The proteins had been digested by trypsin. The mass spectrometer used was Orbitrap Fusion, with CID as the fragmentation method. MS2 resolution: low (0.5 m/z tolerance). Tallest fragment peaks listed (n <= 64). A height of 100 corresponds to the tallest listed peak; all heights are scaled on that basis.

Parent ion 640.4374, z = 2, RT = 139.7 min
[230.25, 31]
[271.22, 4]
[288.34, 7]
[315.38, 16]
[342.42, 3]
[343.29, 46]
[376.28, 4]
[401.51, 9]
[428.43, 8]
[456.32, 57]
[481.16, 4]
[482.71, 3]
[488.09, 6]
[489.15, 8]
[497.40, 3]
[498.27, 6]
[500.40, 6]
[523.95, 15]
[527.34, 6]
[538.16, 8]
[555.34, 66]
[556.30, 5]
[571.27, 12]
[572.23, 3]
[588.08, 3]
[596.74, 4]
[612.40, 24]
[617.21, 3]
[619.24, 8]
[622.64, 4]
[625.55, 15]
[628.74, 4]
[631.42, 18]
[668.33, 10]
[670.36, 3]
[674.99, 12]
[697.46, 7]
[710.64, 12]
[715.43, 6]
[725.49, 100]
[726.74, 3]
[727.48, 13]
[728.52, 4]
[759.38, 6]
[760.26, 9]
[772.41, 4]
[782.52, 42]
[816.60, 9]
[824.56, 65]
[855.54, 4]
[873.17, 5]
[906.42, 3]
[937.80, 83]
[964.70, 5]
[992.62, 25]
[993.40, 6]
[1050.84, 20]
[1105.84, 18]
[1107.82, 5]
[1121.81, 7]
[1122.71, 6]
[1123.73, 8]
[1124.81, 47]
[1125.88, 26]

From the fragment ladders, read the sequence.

Converting the precursor at m/z 640.4374 (2+) to neutral mass gives 1278.860 Da.

y ladder as read from the C-terminus, with water plus a proton (19.018) as the base:
y2 288.34: +269.32 = tentatively L/I + R, order unknown
y4 498.27: +209.93 = tentatively L/I + P, order unknown
y6 668.33: +170.06 = tentatively A + V, or G + L/I, order unknown
y7 725.49: +57.16 = G
y8 824.56: +99.07 = V
y9 937.80: +113.24 = L/I
Last y -> MH+ (whole peptide): 342.07 = L/I with the terminal +229.16

From a start of one proton (1.007), the b ions read from the N-terminal end:
b1 343.29: +342.28 = L/I with the terminal +229.16
b2 456.32: +113.03 = L/I
b? 612.40: +156.08 = tentatively R, or G + V, order unknown
b? 782.52: +170.12 = tentatively A + V, or G + L/I, order unknown
b? 992.62: +210.10 = tentatively L/I + P, order unknown
b? 1105.84: +113.22 = L/I
From the final b ion to the whole peptide (MH+ minus water): 156.02 = R

Result: (+229.16)-LLVG{170.12}{210.10}LR, incomplete where a mass is shown. L = Leu or Ile.

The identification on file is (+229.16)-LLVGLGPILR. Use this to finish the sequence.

170.12 = LG (calculated 170.106)
210.10 = PI (calculated 210.137)
Its calculated mass is 1278.859 Da, and the precursor gives 1278.860.

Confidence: confident
Ion assignments: 725.49 is y7 | 937.80 is y9 | 555.34 is y5 or b3 | 824.56 is y8 | 456.32 is b2 | 343.29 is b1 | 782.52 is b6 | 992.62 is b8 | 612.40 is b4 | 631.42 is p-H2O^2 | 1105.84 is b9 | 315.38 is a1 | 668.33 is y6 | 428.43 is a2 | 697.46 is a5 | 288.34 is y2 | 527.34 is a3 | 498.27 is y4 | 964.70 is a8 | 271.22 is y2-NH3